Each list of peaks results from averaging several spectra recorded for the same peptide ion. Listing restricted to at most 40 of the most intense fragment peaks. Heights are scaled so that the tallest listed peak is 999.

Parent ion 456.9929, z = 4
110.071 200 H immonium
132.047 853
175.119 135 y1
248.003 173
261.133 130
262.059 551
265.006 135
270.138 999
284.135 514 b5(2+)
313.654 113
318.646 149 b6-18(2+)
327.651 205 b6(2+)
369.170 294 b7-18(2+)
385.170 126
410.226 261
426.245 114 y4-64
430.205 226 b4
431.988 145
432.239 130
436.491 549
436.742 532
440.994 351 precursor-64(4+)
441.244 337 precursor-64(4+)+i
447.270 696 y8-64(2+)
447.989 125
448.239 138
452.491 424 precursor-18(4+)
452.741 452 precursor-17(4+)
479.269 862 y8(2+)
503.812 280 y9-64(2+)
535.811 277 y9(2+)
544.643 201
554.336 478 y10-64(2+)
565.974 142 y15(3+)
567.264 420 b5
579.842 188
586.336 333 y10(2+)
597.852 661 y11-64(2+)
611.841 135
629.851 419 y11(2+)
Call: (ac)-SSRGHSTLPRTLM(ox)APR, 99%
Modifications: acetylation on the N-terminus and oxidation on M13
Theoretical neutral mass: 1823.9424 Da
Explained intensity: 59%
Protein match: Dual specificity protein phosphatase 14 (DUSP14, O95147)
Position in protein: 2-17
Stretches of unproven order: S2-G4, P9-P15

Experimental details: Taxonomy: Homo sapiens. Method used for fragmentation: HCD.